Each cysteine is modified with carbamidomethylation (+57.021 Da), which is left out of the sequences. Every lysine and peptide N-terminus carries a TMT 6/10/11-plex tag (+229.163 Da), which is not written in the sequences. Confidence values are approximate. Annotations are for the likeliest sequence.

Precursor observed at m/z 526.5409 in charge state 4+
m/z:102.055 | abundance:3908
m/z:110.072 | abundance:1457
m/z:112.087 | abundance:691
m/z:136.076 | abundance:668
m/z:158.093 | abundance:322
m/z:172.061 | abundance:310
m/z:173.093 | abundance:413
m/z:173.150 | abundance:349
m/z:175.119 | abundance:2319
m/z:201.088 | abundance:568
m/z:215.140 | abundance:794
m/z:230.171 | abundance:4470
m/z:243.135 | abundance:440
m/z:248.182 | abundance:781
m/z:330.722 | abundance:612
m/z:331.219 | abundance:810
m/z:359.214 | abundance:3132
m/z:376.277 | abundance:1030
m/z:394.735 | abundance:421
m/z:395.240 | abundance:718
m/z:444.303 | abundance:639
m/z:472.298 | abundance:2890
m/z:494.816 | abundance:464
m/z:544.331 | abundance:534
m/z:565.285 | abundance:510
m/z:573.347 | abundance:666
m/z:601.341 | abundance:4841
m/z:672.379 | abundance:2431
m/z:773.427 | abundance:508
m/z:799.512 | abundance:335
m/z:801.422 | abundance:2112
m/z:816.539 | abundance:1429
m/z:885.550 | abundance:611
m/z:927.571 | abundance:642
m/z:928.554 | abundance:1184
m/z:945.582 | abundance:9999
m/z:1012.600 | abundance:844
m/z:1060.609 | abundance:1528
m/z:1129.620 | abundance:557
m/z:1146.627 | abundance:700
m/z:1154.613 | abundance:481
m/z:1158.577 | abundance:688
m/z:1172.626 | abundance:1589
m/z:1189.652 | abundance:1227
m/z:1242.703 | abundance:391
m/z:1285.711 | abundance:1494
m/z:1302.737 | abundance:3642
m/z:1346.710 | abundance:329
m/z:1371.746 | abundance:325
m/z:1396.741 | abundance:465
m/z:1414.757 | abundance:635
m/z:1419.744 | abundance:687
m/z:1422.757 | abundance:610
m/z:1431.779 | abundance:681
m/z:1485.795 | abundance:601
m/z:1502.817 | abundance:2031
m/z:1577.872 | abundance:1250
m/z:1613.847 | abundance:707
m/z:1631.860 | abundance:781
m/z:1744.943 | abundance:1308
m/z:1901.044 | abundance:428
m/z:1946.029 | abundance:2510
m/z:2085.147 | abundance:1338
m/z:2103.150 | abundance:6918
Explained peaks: 175.119 [y1 +R] | 330.722 [y3(2+) +KQ] | 816.539 [y4 +R] | 945.582 [y5 +E] | 1060.609 [y6 +D] | 1189.652 [y7 +E] | 1302.737 [y8 +L] | 1431.779 [y9 +E] | 1502.817 [y10 +A] | 1631.860 [y11 +E] | 1744.943 [y12 +L] | 359.214 [b1 +E] | 472.298 [b2 +L] | 601.341 [b3 +E] | 672.379 [b4 +A] | 801.422 [b5 +E] | 1158.577 [b8 +LED] | 158.093 [y1-17] | 799.512 [y4-17] | 927.571 [y5-18] | 928.554 [y5-17] | 1172.626 [y7-17] | 1285.711 [y8-17] | 1414.757 [y9-17] | 1485.795 [y10-17] | 1613.847 [y11-18] | 331.219 [a1] | 444.303 [a2] | 573.347 [a3] | 773.427 [a5] | 2103.150 [precursor] | 173.093 [internal EA-28] | 201.088 [internal EA] | 215.140 [internal LE-28] | 243.135 [internal LE] | 102.055 [E immonium] | 112.087 [R-17 immonium] | 230.171 [whole tag]
ID: ELEAELEDERKQR
Posterior probability: 0.99
Runners-up: none close
Elemental formula: C83[13C]8H153N23[15N]2O31 | Monoisotopic mass: 2102.1373 Da | Bonds covered: 11 of 12 | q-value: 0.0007 | Protein match: Myosin-10 (MYH10, P35580) | Protein positions: 1600-1612 | Organism: Homo sapiens | Residues the ladder does not order: K11-Q12

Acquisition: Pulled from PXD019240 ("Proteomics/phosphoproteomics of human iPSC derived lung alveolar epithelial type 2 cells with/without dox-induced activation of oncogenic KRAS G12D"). The biological material was derived from Homo sapiens. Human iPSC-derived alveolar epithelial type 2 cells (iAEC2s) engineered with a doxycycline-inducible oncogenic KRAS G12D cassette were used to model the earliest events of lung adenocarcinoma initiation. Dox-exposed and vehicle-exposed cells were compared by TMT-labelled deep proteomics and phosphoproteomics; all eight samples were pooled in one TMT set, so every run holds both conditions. Experimental condition: strain: iPSC line with NKX2-1 GFP and SFTPC tdTomato reporters; material: iPSC-derived alveolar epithelial type 2 cells; genotype: doxycycline-inducible KRAS G12D in AAVS1; extract: whole proteome; tmt mix: doxycycline vs vehicle. The sample was digested using trypsin. Acquired on Q Exactive HF-X. The peak lists were processed by MaxQuant, which moves fragments of known charge to their 1+ m/z.